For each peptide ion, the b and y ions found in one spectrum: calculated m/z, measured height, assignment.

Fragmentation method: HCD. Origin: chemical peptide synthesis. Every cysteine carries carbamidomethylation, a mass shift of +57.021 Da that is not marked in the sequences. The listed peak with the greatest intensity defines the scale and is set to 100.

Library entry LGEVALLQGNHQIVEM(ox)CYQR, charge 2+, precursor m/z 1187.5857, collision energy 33
171.113 35 b2
175.119 39 y1
300.155 100 b3
303.178 15 y2
399.224 28 b4
470.261 81 b5
583.345 60 b6
696.429 16 b7
1132.611 23 b11
1260.670 19 b12
1373.754 15 b13

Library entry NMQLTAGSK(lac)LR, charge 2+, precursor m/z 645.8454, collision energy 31
175.119 15 y1
246.091 27 b2
288.203 4 y2
316.690 1 y5(2+)
352.208 2 y6(2+)
374.149 57 b3
487.233 8 b4
488.319 6 y3
558.790 1 b10(2+)
575.351 9 y4
588.281 2 b5
632.373 41 y5
659.318 2 b6
703.410 41 y6
803.372 1 b8
804.457 100 y7
917.541 54 y8
1045.600 24 y9
1116.572 2 b10

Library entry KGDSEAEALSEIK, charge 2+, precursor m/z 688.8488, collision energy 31
147.113 100 y1
186.124 10 b2
260.197 51 y2
301.151 45 b3
388.183 12 b4
451.217 10 b9(2+)
476.271 23 y4
517.225 4 b5
588.262 7 b6
589.356 13 y5
660.393 19 y6
717.305 6 b7
788.342 21 b8
789.435 8 y7
901.426 9 b9
988.458 16 b10
989.515 2 y9
1076.547 10 y10
1117.501 23 b11
1191.574 3 y11
1230.585 18 b12
1248.595 29 y12

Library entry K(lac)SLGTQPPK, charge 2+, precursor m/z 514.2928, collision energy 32
147.113 100 y1
244.166 61 y2
288.155 20 b2
341.218 74 y3
401.239 8 b3
458.261 5 b4
559.309 1 b5
570.325 5 y5
627.346 27 y6
687.367 2 b6
740.430 29 y7
827.462 28 y8

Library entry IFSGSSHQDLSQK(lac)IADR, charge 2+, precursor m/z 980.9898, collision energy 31
175.119 29 y1
261.160 6 b2
290.146 3 y2
348.192 1 b3
361.183 100 y3
480.215 4 b9(2+)
536.757 1 b10(2+)
579.277 2 b6
691.855 8 y11(2+)
716.336 8 b7
735.371 7 y12(2+)
802.442 2 y6
807.398 10 y14(2+)
836.420 3 b15(2+)
844.395 5 b8
850.914 10 y15(2+)
889.474 13 y7
924.448 17 y16(2+)
959.422 4 b9
1002.558 7 y8
1072.506 6 b10
1117.585 15 y9
1245.643 15 y10
1382.702 1 y11
1469.734 1 y12
1487.713 1 b13
1600.797 1 b14
1613.788 1 y14
1700.820 1 y15
1786.861 2 b16
1847.888 1 y16

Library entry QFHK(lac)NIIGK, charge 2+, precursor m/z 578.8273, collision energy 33
147.113 31 y1
204.134 100 y2
276.134 5 b2
317.218 31 y3
364.180 6 b5(2+)
413.193 15 b3
430.302 4 y4
441.264 35 y7(2+)
514.798 8 y8(2+)
544.345 12 y5
613.309 5 b4
727.352 15 b5
744.461 20 y6
840.436 25 b6
881.520 24 y7

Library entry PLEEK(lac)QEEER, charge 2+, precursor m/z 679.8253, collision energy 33
175.119 14 y1
211.144 31 b2
304.162 14 y2
340.187 16 b3
433.204 10 y3
445.714 2 y6(2+)
469.229 8 b4
562.247 12 y4
631.299 2 y9(2+)
669.345 4 b5
690.305 21 y5
797.404 6 b6
890.421 31 y6
926.447 2 b7
1019.464 42 y7
1055.489 1 b8
1148.507 100 y8
1261.591 39 y9

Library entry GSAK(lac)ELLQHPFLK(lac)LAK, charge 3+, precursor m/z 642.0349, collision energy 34
145.061 11 b2
147.113 19 y1
216.098 7 b3
218.150 17 y2
331.234 11 y3
416.214 5 b4
444.781 15 y7(2+)
513.311 15 y8(2+)
531.350 13 y4
545.257 2 b5
577.340 3 y9(2+)
633.882 10 y10(2+)
644.434 9 y5
658.341 3 b6
690.424 19 y11(2+)
754.945 27 y12(2+)
791.503 11 y6
855.003 21 y13(2+)
888.555 100 y7
1025.614 30 y8
1036.542 2 b9
1153.673 8 y9
1266.757 8 y10

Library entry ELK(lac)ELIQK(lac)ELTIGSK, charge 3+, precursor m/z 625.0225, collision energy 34
147.113 30 y1
234.145 12 y2
243.134 12 b2
291.166 66 y3
404.250 38 y4
443.250 82 b3
474.274 14 y8(2+)
505.298 47 y5
572.293 43 b4
618.382 60 y6
685.377 46 b5
747.425 100 y7
798.461 14 b6
926.519 9 b7
947.541 67 y8
1075.599 33 y9

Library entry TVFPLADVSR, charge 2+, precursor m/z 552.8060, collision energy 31
175.119 69 y1
201.123 94 b2
262.151 2 y2
330.687 1 y6(2+)
348.192 10 b3
361.219 20 y3
379.214 85 y7(2+)
452.748 28 y8(2+)
476.246 13 y4
547.283 33 y5
629.366 1 b6
660.367 38 y6
757.420 100 y7
904.489 44 y8

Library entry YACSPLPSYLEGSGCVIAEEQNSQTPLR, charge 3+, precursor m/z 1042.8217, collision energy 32
175.119 35 y1
235.108 8 b2
288.203 2 y2
385.256 100 y3
395.138 14 b3
408.222 2 y7(2+)
482.170 16 b4
486.303 55 y4
579.223 7 b5
601.294 7 y10(2+)
614.362 13 y5
636.813 1 y11(2+)
692.307 53 b6
701.394 28 y6
742.889 1 y13(2+)
789.360 3 b7
815.437 27 y7
876.392 6 b8
943.496 25 y8
987.963 2 y18(2+)
1039.455 7 b9
1072.538 38 y9
1152.539 9 b10
1201.581 30 y10
1218.079 5 y22(2+)
1272.618 50 y11
1274.621 13 y23(2+)
1281.582 7 b11
1338.604 6 b12
1385.702 24 y12
1425.635 1 b13
1482.657 3 b14
1484.770 4 y13
1642.688 2 b15
1701.823 1 y15
1741.756 4 b16
1845.876 1 y17
1854.840 3 b17

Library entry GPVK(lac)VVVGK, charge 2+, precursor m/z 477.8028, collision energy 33
147.113 25 y1
155.081 100 b2
204.134 83 y2
254.150 16 b3
303.203 66 y3
351.231 1 y6(2+)
400.766 4 y7(2+)
402.271 42 y4
449.292 38 y8(2+)
454.266 21 b4
501.340 47 y5
553.334 25 b5
652.403 18 b6
701.456 79 y6
751.471 3 b7
800.524 47 y7
897.577 1 y8

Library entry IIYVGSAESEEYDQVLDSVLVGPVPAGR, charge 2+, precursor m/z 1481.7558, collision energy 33
175.119 10 y1
227.175 17 b2
232.140 6 y2
303.178 1 y3
390.239 15 b3
400.230 43 y4
489.307 2 b4
499.299 2 y5
596.352 13 y6
653.373 100 y7
752.441 22 y8
865.525 24 y9
964.594 5 y10
1051.626 21 y11
1166.653 10 y12
1279.737 14 y13
1378.805 7 y14
1506.864 3 y15
1621.891 5 y16
1784.954 3 y17
1913.997 2 y18